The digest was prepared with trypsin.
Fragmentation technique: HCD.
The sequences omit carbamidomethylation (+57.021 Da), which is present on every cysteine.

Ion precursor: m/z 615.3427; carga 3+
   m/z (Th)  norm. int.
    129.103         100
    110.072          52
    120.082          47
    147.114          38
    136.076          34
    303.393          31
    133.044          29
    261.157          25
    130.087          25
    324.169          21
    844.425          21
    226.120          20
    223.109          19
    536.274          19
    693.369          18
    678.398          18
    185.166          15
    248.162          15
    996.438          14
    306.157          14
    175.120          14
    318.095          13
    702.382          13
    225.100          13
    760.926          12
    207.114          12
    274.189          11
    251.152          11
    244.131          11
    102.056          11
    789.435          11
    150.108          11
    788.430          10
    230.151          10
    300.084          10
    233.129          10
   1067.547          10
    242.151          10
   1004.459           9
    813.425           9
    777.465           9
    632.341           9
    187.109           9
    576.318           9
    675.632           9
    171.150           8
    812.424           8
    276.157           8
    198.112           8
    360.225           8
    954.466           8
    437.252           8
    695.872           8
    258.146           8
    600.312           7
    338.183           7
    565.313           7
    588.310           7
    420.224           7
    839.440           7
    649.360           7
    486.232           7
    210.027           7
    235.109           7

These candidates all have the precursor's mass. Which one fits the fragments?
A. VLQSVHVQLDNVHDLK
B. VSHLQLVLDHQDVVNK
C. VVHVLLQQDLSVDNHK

B - VSHLQLVLDHQDVVNK. How many b and y ions does each candidate match? 1 for A, 17 for B and 2 for C.

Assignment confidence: confident
Fragment matches:
147.11,y1
261.16,y2
360.23,y3
230.15,y4++
702.38,y6
839.44,y7
420.22,y7++
954.47,y8
1067.55,y9
760.93,y13++
187.11,b2
324.17,b3
437.25,b4
565.31,b5
678.40,b6
777.47,b7
693.37,b12++
129.10,y1-H2O
130.09,y1-NH3
244.13,y2-NH3
695.87,y12-NH3++
306.16,b3-H2O
338.18,int. SHL
110.07,immonium H